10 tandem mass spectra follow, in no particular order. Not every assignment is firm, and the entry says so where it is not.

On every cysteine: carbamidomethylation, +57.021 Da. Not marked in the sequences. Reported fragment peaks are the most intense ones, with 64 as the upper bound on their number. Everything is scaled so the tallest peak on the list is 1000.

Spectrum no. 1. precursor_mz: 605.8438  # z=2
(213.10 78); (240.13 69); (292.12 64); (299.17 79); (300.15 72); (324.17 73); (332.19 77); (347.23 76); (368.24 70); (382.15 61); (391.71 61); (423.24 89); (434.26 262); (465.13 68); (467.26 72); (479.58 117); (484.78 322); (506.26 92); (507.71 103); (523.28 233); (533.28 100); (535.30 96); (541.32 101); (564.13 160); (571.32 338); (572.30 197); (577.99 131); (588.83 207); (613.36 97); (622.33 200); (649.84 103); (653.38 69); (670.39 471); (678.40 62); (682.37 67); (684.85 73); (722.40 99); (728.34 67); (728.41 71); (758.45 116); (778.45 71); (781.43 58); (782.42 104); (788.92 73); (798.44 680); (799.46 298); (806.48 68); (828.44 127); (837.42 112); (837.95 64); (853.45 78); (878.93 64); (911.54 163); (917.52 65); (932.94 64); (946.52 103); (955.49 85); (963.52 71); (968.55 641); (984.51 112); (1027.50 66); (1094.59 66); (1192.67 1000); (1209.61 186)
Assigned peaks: [(347.23, "y3 +VTK"), (434.26, "y4 +S"), (571.32, "y5 +H"), (670.39, "y6 +V"), (798.44, "y7 +Q"), (911.54, "y8 +I"), (968.55, "y9 +G"), (484.78, "y9^2+"), (541.32, "y10^2+ +L"), (300.15, "b3 +ELG"), (963.52, "b9"), (781.43, "y7-NH3"), (523.28, "b5-H2O"), (946.52, "b9-NH3"), (299.17, "int(GIQ)"), (324.17, "int(VHS)"), (423.24, "int(VHSV)")]
Top candidate: ELGIQVHSVTK
Est. probability: 99%
Not ruled out: none
Chemical formula: C53H91N15O17
Precursor mass error: +1.1 ppm
Protein's organism: Mus musculus
Order taken from the database: T10-K11

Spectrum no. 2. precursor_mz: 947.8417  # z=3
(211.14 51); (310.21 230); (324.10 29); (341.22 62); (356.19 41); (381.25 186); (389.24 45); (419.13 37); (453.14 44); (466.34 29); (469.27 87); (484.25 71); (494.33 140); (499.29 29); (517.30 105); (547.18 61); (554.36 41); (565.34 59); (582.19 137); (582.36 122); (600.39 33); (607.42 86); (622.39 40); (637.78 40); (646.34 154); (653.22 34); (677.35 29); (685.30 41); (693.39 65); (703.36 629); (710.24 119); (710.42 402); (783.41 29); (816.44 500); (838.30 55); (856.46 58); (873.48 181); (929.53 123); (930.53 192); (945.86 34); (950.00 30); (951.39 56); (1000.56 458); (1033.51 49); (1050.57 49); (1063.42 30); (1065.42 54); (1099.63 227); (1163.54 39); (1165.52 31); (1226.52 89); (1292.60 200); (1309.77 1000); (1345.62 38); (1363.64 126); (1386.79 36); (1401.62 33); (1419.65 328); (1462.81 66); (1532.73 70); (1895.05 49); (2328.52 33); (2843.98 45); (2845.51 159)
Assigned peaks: [(389.24, "y3 +ELK"), (517.30, "y4 +Q"), (646.34, "y5 +E"), (703.36, "y6 +G"), (816.44, "y7 +I"), (929.53, "y8 +I"), (1000.56, "y9 +A"), (1099.63, "y10 +V"), (1309.77, "y12 +PL"), (341.22, "b3 +LLN"), (469.27, "b4 +Q"), (582.36, "b5 +L"), (710.42, "b6 +Q"), (873.48, "b7 +Y"), (1033.51, "b8 +C"), (1419.65, "b12"), (1532.73, "b13 +I"), (499.29, "y4-H2O"), (565.34, "b5-NH3"), (693.39, "b6-NH3"), (856.46, "b7-NH3"), (1345.62, "b11-NH3"), (554.36, "a5"), (211.14, "int(IP)"), (310.21, "int(PLV)"), (324.10, "int(YC)"), (356.19, "int(LNQ)"), (381.25, "int(GIPL)"), (484.25, "int(NQLQ)"), (494.33, "int(PLVAI)"), (582.19, "int(YCEE)"), (607.42, "int(PLVAII)")]
Top candidate: LLNQLQYCEEAGIPLVAIIGEQELK
Est. probability: 99%
Not ruled out: none
Chemical formula: C127H209N31O40S
Precursor mass error: +1.4 ppm
Protein's organism: Mus musculus
Order taken from the database: L1-N3, E9-G12, P14-L15, E23-K25

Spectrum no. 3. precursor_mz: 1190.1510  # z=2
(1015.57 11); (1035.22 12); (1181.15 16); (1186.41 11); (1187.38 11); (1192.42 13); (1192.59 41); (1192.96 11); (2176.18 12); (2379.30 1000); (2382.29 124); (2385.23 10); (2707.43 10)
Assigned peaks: [(2176.18, "b19"), (1181.15, "precursor-H2O^2+"), (2379.30, "precursor")]
Top candidate: VELHVHLDGAIKPETILYFGK
Est. probability: 60%
Not ruled out: anything else (prob. 40%)

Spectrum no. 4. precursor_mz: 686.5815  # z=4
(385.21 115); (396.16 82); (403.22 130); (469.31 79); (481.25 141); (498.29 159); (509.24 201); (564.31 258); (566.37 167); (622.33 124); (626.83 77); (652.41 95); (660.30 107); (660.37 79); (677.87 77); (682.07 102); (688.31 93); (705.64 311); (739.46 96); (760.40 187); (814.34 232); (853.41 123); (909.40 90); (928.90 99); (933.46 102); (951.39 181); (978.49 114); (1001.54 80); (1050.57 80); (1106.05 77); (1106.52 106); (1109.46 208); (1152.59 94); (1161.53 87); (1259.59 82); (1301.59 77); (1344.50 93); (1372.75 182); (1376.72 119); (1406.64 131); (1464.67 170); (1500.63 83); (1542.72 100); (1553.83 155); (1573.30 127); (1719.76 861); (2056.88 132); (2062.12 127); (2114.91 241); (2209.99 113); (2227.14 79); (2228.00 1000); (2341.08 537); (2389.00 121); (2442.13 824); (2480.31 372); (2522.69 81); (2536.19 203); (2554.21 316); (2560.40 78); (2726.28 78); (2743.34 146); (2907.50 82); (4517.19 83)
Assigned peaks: [(814.34, "y7"), (951.39, "y8 +H"), (1109.46, "y10 +GT"), (660.30, "y12^2+ +PL"), (1406.64, "y13 +S"), (1719.76, "y16 +PSE"), (928.90, "y17^2+ +H"), (2114.91, "y20 +GNS"), (705.64, "y20^3+"), (2228.00, "y21 +L"), (2341.08, "y22 +L"), (2442.13, "y23 +T"), (403.22, "b4"), (1301.59, "y12-H2O"), (2209.99, "y21-H2O"), (385.21, "b4-H2O"), (498.29, "b5-H2O"), (682.07, "precursor-H2O^4+"), (396.16, "int(GNSH)")]
Top candidate: STLTLLGNSHPSESPLGTHEFCSSGK
Est. probability: 90%
Not ruled out: none
Chemical formula: C116H183N33O42S
Precursor mass error: +1.8 ppm
Protein's organism: Mus musculus
Order taken from the database: S1-L3, G7-S9, P11-E13, P15-L16, G17-T18, E20-K26

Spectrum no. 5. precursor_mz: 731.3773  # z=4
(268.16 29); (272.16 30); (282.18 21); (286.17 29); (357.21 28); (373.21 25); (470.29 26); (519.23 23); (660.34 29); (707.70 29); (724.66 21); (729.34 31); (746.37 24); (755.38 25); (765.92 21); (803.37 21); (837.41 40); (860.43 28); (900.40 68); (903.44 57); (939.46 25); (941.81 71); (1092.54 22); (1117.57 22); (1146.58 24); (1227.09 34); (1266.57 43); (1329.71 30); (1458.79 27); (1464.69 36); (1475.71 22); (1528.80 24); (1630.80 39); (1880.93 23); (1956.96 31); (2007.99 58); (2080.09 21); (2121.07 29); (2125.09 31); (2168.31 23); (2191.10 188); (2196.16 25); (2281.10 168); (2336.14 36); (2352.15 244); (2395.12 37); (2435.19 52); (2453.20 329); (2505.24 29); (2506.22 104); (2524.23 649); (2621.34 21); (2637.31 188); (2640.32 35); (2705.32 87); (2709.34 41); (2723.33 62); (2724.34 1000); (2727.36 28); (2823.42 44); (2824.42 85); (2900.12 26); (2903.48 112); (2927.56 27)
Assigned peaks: [(900.40, "y7"), (519.23, "y8^2+ +H"), (1266.57, "y11 +AGT"), (2007.99, "y17"), (2121.07, "y18 +I"), (707.70, "y18^3+"), (2281.10, "y19 +C"), (2352.15, "y20 +A"), (2453.20, "y21 +T"), (1227.09, "y21^2+"), (2524.23, "y22 +A"), (2637.31, "y23 +L"), (2724.34, "y24 +S"), (2823.42, "y25 +V"), (941.81, "y25^3+"), (286.17, "b3 +VVS"), (470.29, "b5 +LA"), (1475.71, "y13-NH3"), (2435.19, "y21-H2O"), (2506.22, "y22-H2O"), (268.16, "b3-H2O"), (272.16, "int(SLA)"), (357.21, "int(LATA)"), (373.21, "int(SLAT)"), (2824.42, "y25 M+1")]
Top candidate: VVSLATACIQHLHLIAGTHTEEEHQK
Est. probability: 90%
Not ruled out: none
Chemical formula: C126H204N38O40S
Precursor mass error: -0.6 ppm
Protein's organism: Mus musculus
Order taken from the database: Q10-I15, A16-T18, T20-K26

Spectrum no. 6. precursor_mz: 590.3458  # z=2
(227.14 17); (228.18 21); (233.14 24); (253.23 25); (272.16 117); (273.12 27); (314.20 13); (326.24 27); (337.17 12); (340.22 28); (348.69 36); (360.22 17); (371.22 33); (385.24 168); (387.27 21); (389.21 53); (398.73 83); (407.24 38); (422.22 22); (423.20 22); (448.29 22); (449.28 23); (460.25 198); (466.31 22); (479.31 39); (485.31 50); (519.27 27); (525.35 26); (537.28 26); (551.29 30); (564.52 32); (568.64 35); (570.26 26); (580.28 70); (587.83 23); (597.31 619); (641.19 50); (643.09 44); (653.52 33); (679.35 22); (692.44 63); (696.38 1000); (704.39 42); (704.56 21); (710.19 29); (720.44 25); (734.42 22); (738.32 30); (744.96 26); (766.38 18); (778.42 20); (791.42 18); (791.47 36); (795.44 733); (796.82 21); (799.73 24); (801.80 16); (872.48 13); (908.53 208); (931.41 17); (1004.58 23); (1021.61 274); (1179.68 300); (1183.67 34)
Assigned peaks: [(389.21, "y3 +VDR"), (460.25, "y4 +A"), (597.31, "y5 +H"), (696.38, "y6 +V"), (348.69, "y6^2+"), (795.44, "y7 +V"), (908.53, "y8 +L"), (1021.61, "y9 +L"), (272.16, "b3 +SAL"), (385.24, "b4 +L"), (720.44, "b7 +VVH"), (791.47, "b8 +A"), (273.12, "y2-NH3"), (580.28, "y5-NH3"), (679.35, "y6-NH3"), (778.42, "y7-NH3"), (1004.58, "y9-NH3"), (466.31, "b5-H2O"), (692.44, "a7"), (1179.68, "precursor"), (326.24, "int(LLV)"), (407.24, "int(VVHA)"), (423.20, "int(HAVD)")]
Top candidate: SALLVVHAVDR
Est. probability: 99%
Not ruled out: none
Chemical formula: C52H90N16O15
Precursor mass error: -0.1 ppm
Protein's organism: Mus musculus
Order taken from the database: S1-A2, V9-R11

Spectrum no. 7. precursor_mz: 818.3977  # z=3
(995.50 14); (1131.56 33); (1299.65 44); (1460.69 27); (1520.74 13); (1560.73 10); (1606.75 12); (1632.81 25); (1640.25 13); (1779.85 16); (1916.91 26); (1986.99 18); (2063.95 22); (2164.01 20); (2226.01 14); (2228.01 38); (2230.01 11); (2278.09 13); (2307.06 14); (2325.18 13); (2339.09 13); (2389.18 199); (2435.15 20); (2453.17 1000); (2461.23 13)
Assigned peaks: [(1131.56, "y9"), (1299.65, "y11 +PA"), (1632.81, "y14 +LGY"), (1779.85, "y15 +M(+15.99)"), (1916.91, "y16 +H"), (2063.95, "y17 +M(+15.99)"), (1606.75, "b13"), (2307.06, "b19"), (2453.17, "precursor")]
Top candidate: LLYM(+15.99)HM(+15.99)LGYPAHFGQLECLK
Est. probability: 90%
Not ruled out: none
Chemical formula: C112H169N27O29S3
Precursor mass error: -1.2 ppm
Protein's organism: Mus musculus
Order taken from the database: L1-Y3, L7-Y9, P10-A11, H12-F13, G14-L19

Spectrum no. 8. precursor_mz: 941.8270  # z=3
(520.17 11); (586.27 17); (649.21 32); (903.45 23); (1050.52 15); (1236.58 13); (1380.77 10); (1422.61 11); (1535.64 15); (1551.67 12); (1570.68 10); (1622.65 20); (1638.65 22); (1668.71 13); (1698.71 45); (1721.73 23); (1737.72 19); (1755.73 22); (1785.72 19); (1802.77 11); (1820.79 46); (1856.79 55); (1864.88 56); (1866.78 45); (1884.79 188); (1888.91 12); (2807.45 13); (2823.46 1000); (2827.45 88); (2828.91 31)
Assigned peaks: [(1380.77, "b13"), (2823.46, "precursor")]
Top candidate: YRLVGVLVHSGQASGGHYYSYIIQR
Est. probability: 60%
Not ruled out: anything else (prob. 40%)

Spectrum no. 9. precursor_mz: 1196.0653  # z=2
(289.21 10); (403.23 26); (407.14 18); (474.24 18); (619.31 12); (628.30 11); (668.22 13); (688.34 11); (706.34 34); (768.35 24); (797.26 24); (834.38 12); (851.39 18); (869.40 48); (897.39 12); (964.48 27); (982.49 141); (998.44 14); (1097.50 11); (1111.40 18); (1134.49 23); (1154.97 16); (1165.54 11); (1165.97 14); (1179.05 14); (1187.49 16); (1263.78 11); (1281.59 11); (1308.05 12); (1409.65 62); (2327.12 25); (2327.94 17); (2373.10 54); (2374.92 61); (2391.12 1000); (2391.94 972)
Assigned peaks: [(474.24, "y4"), (768.35, "y6 +M(+15.99)F"), (897.39, "y7 +E"), (998.44, "y8 +T"), (1097.50, "y9 +V"), (1409.65, "y12 +PSQ"), (619.31, "b6"), (706.34, "b7 +S"), (869.40, "b8 +Y"), (982.49, "b9 +L"), (834.38, "y14-H2O^2+"), (688.34, "b7-H2O"), (851.39, "b8-H2O"), (964.48, "b9-H2O"), (2391.12, "precursor")]
Top candidate: VLM(+15.99)ASTSYLPSQVTEM(+15.99)FNQGR
Est. probability: 90%
Not ruled out: none
Chemical formula: C102H163N27O35S2
Precursor mass error: -3.6 ppm
Protein's organism: Mus musculus
Order taken from the database: V1-T6, P10-Q12, M16-F17, N18-R21

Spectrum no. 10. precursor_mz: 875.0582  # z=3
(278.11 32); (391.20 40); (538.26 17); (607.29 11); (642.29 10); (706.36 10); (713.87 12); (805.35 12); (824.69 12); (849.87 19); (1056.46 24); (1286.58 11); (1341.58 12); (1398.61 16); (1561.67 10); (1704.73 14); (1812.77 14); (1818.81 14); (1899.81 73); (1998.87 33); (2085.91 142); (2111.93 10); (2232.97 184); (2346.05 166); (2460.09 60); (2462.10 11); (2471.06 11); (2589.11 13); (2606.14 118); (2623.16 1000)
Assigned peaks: [(642.29, "y5"), (805.35, "y6 +Y"), (1056.46, "y9 +GGH"), (1341.58, "y12 +GLD"), (1398.61, "y13 +G"), (1561.67, "y14 +Y"), (849.87, "y15^2+ +H"), (1812.77, "y16 +N"), (1899.81, "y17 +S"), (1998.87, "y18 +V"), (2085.91, "y19 +S"), (2232.97, "y20 +F"), (2346.05, "y21 +L"), (2460.09, "y22 +N"), (278.11, "b2 +YN"), (391.20, "b3 +L"), (538.26, "b4 +F"), (1818.81, "b17"), (607.29, "b5-H2O"), (706.36, "b6-H2O"), (2623.16, "precursor")]
Top candidate: YNLFSVSNHYGGLDGGHYTAYCK
Est. probability: 99%
Not ruled out: none
Chemical formula: C118H163N31O36S
Precursor mass error: -2.7 ppm
Protein's organism: Mus musculus
Order taken from the database: G12-D14, G15-H17, T19-K23

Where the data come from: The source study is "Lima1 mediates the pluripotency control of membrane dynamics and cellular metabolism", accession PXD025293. The sample is from Mus musculus. Digestion enzyme: trypsin. The data come from timsTOF Pro. Charge deconvolution was applied to those fragments whose charge was readable.